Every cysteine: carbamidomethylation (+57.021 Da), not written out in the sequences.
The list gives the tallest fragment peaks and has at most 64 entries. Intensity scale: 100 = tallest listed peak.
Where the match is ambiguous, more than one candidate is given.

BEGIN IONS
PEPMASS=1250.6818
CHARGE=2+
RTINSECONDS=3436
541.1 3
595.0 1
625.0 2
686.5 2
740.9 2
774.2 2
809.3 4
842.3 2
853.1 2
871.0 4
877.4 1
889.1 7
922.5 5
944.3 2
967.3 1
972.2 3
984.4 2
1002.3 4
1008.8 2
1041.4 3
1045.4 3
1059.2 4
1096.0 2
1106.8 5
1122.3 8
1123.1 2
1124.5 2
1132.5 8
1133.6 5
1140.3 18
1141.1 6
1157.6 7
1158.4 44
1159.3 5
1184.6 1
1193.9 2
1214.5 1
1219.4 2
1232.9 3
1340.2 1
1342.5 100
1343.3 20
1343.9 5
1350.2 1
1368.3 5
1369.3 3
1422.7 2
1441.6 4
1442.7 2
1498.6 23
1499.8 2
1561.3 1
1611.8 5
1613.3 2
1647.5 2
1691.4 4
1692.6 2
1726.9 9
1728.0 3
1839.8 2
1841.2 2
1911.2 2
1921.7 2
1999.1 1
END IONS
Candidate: WTSQSALDLGVPLPLITESVFAR
Match confidence: confident, 99%
Mods: none
Molecular formula: C115H182N28O34
Theoretical neutral mass: 2499.3373 Da
Mass error: +4.7 ppm
Taxon: Trichococcus patagoniensis
Marked peaks: 1342.5 -> y12+, 1158.4 -> b11+, 1498.6 -> y14+, 1140.3 -> b11-H2O+, 1726.9 -> y16+, 1132.5 -> y10+, 889.1 -> b8+, 1157.6 -> y22++, 1141.1 -> b11-H2O+ 13C, 1133.6 -> y10+ 13C, 922.5 -> y8+, 1368.3 -> b13+, 1611.8 -> y15+, 1159.3 -> b11+ 13C, 809.3 -> y7+, 1441.6 -> y13+, 1059.2 -> b10+, 1002.3 -> b9+, 871.0 -> b8-H2O+, 1369.3 -> b13+ 13C, 1728.0 -> y16+ 13C, 1041.4 -> b10-H2O+, 1499.8 -> y14+ 13C, 740.9 -> y14-H2O++, 1442.7 -> y13+ 13C

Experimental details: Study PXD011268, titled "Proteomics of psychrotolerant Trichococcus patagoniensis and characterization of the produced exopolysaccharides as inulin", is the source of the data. The sample analysed here came from Trichococcus patagoniensis. Conditions of this sample: strain: DSM 18806T; material: cells; treatment: growth at 30 °C; extract: French press lysate, in-gel tryptic digest; fraction: gel slice b. The protease used was trypsin. Spectra were acquired by CID fragmentation; the instrument was LTQ Orbitrap. Fragment masses are of low resolution, good to about 0.5 m/z.